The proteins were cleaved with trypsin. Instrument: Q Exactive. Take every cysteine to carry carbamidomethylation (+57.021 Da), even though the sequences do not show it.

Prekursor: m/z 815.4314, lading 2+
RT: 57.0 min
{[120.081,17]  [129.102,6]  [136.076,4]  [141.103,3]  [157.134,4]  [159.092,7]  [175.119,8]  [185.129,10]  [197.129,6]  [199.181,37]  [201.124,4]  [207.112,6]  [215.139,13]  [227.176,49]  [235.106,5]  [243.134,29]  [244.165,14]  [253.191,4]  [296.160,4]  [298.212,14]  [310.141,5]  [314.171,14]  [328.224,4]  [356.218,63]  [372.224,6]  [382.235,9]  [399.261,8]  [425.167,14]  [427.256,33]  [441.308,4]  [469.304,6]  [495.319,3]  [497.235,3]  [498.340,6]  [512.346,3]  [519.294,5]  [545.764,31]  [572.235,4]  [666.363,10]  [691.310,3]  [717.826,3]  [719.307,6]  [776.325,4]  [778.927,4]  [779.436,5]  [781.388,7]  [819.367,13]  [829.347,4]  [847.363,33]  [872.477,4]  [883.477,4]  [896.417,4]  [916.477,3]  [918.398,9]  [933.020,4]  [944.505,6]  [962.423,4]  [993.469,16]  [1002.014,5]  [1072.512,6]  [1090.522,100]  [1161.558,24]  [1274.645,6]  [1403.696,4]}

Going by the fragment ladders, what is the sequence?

The precursor at m/z 815.4314, charge 2+, has a neutral mass of 1628.848 Da.

Here is the y series, read from the C-terminus and starting from water plus a proton (19.018):
y2 244.165: +225.147 = a mass that would fit K + P
y? 372.224: +128.059 = a mass that would fit Q, or A + G
y? 519.294: +147.070 = F
y? 666.363: +147.069 = F
y? 781.388: +115.025 = D
y? 896.417: +115.029 = D
y? 993.469: +97.052 = P
y? 1090.522: +97.053 = P
y? 1161.558: +71.036 = A
y? 1274.645: +113.087 = L/I
y? 1403.696: +129.051 = E
Spacing between the final y ion and MH+: 226.16 = possibly L/I + L/I

We read the b series from the N-terminus, starting from a proton (1.007):
b2 227.176: +226.169 = possibly L/I + L/I
b3 356.218: +129.042 = E
b4 469.304: +113.086 = L/I

These steps get as far as {226.169}ELAPPDDFF{128.059}{225.147}, leaving the gaps open. Read L as L or I.

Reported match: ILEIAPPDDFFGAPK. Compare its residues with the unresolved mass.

226.169 Da is IL, whose residues add up to 226.168.
128.059 Da is GA, whose residues add up to 128.059.
225.147 Da is PK, whose residues add up to 225.148.
Total: 1628.845 Da calculated, 1628.848 Da from the precursor.

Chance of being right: 99%
Marked peaks: 120.081 imm(F) | 129.102 y1-H2O | 157.134 internal IA-CO | 185.129 internal IA | 199.181 a2 | 215.139 internal LE-CO | 227.176 b2 | 243.134 internal LE | 244.165 y2 | 296.160 internal EIA-H2O | 310.141 internal PPD | 314.171 internal EIA | 328.224 a3 | 356.218 b3 | 372.224 y4 | 425.167 internal PPDD | 427.256 internal LEIA | 441.308 a4 | 469.304 b4 | 497.235 y9++ | 519.294 y5 | 545.764 y10++ | 572.235 internal PPDDF | 666.363 y6 | 719.307 internal PPDDFF | 781.388 y7 | 896.417 y8 | 993.469 y9 | 1072.512 y10-H2O | 1090.522 y10 | 1161.558 y11 | 1274.645 y12 | 1403.696 y13